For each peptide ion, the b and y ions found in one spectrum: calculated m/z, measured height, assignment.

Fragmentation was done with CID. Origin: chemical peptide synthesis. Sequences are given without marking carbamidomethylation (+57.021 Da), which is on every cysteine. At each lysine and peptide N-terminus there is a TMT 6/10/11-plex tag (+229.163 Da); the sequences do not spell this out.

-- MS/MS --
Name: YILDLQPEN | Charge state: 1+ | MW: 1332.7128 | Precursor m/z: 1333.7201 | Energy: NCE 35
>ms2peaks
393.234=2 = b1, 506.318=5 = b2, 619.402=6 = b3, 734.429=36 = b4,
847.513=21 = b5, 975.571=100 = b6, 1072.624=1 = b7, 1201.667=12 = b8

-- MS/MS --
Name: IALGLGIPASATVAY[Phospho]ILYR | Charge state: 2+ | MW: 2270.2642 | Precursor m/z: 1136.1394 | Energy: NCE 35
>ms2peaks
343.254=4 = b1, 414.291=9 = b2, 451.266=1 = y3, 527.375=12 = b3,
564.350=2 = y4, 584.397=17 = b4, 697.481=18 = b5, 754.502=57 = b6,
807.380=2 = y5, 867.586=75 = b7, 878.417=7 = y6, 964.639=1 = b8,
977.486=4 = y7, 1035.676=7 = b9, 1078.533=15 = y8, 1122.708=2 = b10,
1149.570=3 = y9, 1193.745=3 = b11, 1236.602=9 = y10, 1294.793=3 = b12,
1307.640=9 = y11, 1393.862=2 = b13, 1404.692=100 = y12, 1464.899=2 = b14,
1517.776=4 = y13, 1574.798=17 = y14, 1687.882=4 = y15, 1707.928=1 = b15,
1744.903=9 = y16, 1857.987=3 = y17, 1929.025=4 = y18

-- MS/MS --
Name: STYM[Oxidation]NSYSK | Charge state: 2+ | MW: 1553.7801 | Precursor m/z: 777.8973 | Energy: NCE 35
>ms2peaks
317.202=50 = b1, 376.276=86 = y1, 414.227=2 = y5²⁺, 418.250=55 = b2,
463.308=100 = y2, 569.276=2 = y7²⁺, 581.313=98 = b3, 626.371=79 = y3,
713.403=71 = y4, 728.349=88 = b4, 827.446=86 = y5, 842.392=29 = b5,
929.424=36 = b6, 974.481=40 = y6, 1092.487=33 = b7, 1137.545=31 = y7,
1179.519=24 = b8, 1238.592=33 = y8